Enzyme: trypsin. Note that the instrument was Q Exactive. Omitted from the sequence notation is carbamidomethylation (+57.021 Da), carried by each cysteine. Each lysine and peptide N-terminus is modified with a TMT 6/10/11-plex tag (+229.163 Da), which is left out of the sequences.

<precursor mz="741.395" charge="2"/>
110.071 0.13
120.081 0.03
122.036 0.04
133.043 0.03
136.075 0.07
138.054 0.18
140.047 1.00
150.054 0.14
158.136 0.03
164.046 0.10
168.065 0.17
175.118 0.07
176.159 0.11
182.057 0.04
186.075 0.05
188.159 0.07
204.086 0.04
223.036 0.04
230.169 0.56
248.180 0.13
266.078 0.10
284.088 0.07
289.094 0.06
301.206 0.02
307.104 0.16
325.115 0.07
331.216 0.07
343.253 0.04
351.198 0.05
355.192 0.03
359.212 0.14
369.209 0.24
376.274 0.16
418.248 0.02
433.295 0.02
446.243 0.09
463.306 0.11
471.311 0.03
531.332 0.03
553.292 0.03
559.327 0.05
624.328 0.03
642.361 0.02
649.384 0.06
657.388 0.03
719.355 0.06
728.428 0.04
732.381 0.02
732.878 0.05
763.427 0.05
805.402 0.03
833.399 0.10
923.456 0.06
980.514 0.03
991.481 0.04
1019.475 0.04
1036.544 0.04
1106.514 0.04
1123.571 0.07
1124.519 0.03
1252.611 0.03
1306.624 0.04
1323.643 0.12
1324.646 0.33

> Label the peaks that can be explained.
376.27 -> y(1) +K; 463.31 -> y(2) +S; 649.38 -> y(3) +W; 763.43 -> y(4) +N; 923.46 -> y(5) +C; 1036.54 -> y(6) +L; 1123.57 -> y(7) +S; 359.21 -> b(1) +E; 446.24 -> b(2) +S; 559.33 -> b(3) +L; 719.36 -> b(4) +C; 833.40 -> b(5) +N; 1019.48 -> b(6) +W; 1106.51 -> b(7) +S; 331.22 -> a(1); 418.25 -> a(2); 531.33 -> a(3); 805.40 -> a(5); 991.48 -> a(6); 732.38 -> precursor-H2O++; 732.88 -> precursor-NH3++; 133.04 -> imm(C(cam)); 230.17 -> whole tag

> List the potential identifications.
1. ESLCNWSK - 99%

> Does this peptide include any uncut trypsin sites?
No site was missed.

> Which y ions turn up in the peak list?
y1, y2, y3, y4, y5, y6 and y7.

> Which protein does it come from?
RNA helicase (NEMVEDRAFT_v1g191975, A7SP82), residues 332 to 339.

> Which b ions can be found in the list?
b1, b2, b3, b4, b5, b6 and b7.